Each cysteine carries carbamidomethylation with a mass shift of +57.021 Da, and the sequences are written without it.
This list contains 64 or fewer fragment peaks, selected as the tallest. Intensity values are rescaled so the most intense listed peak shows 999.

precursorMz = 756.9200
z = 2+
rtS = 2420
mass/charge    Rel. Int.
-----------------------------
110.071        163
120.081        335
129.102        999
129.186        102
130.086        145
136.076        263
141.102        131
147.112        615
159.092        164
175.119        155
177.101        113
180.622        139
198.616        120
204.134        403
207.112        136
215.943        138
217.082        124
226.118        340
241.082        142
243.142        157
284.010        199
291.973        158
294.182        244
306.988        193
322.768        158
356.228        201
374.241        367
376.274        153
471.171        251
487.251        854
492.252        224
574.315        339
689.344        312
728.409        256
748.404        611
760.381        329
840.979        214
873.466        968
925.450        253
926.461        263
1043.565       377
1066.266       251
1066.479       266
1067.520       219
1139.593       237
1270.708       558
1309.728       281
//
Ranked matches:
1. KNLNGILADEAGLGK (0.99)
Formula: C65H113N19O22
Error: -3.5 ppm
Intensity explained: 53%
Backbone bonds with an ion: 10 of 14
Protein: E1A-binding protein p400 (EP400, Q96L91)
Location: 1108-1122
Explained peaks: [(147.112, "y1+"), (204.134, "y2+"), (374.241, "y4+"), (574.315, "y6+"), (689.344, "y7+"), (760.381, "y8+"), (873.466, "y9+"), (1043.565, "y11+"), (1270.708, "y13+"), (243.142, "b2+"), (356.228, "b3+"), (1139.593, "b11+"), (1309.728, "b13+"), (129.102, "y1-H2O+"), (130.086, "y1-NH3+"), (226.118, "b2-NH3+"), (748.404, "parent-NH3++")]

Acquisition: In terms of species, the sample is from Homo sapiens. The protease here was trypsin. Peptides were fragmented with HCD.